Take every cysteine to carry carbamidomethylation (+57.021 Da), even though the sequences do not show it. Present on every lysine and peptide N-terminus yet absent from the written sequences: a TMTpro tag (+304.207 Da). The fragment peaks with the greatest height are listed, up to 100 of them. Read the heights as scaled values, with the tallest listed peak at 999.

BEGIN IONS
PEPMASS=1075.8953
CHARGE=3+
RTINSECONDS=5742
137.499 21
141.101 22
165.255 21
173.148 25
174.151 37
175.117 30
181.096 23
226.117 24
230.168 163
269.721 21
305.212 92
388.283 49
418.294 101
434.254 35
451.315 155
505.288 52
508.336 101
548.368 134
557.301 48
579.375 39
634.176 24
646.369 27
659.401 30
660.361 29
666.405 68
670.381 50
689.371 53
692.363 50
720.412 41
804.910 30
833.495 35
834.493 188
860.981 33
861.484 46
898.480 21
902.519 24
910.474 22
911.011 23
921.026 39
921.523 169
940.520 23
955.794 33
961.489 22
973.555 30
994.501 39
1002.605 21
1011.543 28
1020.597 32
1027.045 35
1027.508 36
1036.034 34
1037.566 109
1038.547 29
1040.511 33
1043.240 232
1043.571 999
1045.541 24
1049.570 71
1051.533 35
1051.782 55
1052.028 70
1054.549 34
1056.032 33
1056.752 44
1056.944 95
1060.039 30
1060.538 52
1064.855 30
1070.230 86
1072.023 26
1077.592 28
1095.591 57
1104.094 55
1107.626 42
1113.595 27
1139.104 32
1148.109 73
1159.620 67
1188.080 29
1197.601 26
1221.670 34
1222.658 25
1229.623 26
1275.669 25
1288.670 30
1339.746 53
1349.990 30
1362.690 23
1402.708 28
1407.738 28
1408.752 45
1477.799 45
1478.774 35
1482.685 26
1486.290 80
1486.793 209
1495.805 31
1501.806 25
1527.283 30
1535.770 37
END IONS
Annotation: p-H3PO4^3+ at 1043.240, y6 at 834.493, y7 at 921.523, y1 at 451.315, y2 at 508.336, b1 at 418.294, tag ion at 305.212, p-NH3^3+ at 1070.230, y17-H3PO4^2+ at 1148.109, y14^2+ at 1049.570, b13-NH3^2+ iso1 at 1052.028, y4 at 666.405, b9-H3PO4 at 1159.620, b15-H3PO4^2+ at 1104.094, b13^2+ iso1 at 1060.538, b11-H3PO4^2+ iso1 at 861.484, y11 iso1 at 1408.752, y9 at 1107.626, b4 at 720.412, b12-NH3^2+ at 994.501, y3 at 579.375, b5 at 833.495, b13-NH3^2+ at 1051.533, y10 at 1221.670, b14-H3PO4^2+ at 1054.549, b11-H3PO4^2+ at 860.981, y8 at 1020.597, b10-H3PO4 at 1288.670, b13^2+ at 1060.039, b7-H3PO4 at 973.555, b16-NH3^2+ at 1188.080, y11 at 1407.738, y16^2+ at 1113.595, b6-H3PO4 at 902.519
First choice: LSSQIS(+79.97)AGEEKWNSVSPASAGK
Estimated confidence: very strong
Alternative assignments: none
Modifications: phosphorylation on S6
Formula: C119[13C]21H229N30[15N]6O47P
Precursor mass error: -8.0 ppm
Cleavages seen: 15 of 21
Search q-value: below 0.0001
Organism: Homo sapiens
Observed mass: 3224.664 Da

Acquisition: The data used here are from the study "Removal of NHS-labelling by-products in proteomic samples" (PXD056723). The study covers Homo sapiens and Bos taurus. Experimental condition: strain: Expi293; material: cell line tryptic peptides; treatment: pooled quench conditions; extract: phosphopeptide enriched (Zr IMAC); pooled channels: Tris, hydroxylamine, methylamine quench. Protease for the digest: trypsin. Mass spectrometer Orbitrap Ascend, fragmentation HCD.